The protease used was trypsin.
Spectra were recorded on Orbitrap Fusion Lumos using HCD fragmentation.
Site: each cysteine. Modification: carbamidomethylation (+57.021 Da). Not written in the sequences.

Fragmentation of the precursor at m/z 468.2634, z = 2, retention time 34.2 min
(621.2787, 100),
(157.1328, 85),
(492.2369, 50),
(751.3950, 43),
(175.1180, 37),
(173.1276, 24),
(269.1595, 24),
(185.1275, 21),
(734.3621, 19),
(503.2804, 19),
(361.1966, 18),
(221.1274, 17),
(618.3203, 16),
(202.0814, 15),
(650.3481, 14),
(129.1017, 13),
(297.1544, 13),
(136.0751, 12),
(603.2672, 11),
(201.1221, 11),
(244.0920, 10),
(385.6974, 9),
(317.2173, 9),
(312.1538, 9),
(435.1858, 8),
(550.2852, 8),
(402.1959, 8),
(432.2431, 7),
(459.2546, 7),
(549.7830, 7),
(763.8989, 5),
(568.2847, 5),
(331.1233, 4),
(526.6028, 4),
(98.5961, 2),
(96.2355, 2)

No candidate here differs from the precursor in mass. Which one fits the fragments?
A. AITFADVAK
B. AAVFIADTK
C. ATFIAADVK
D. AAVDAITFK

(A)
Matched b and y ions per candidate: 6 for A, 0 for B, 2 for C and 0 for D.

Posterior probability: 99%
Labelled peaks: 317.2173 -> y3, 432.2431 -> y4, 503.2804 -> y5, 650.3481 -> y6, 751.3950 -> y7, 185.1275 -> b2, 129.1017 -> y1-H2O, 201.1221 -> y2-NH3, 734.3621 -> y7-NH3, 157.1328 -> a2, 459.2546 -> precursor-H2O++, 435.1858 -> internal TFAD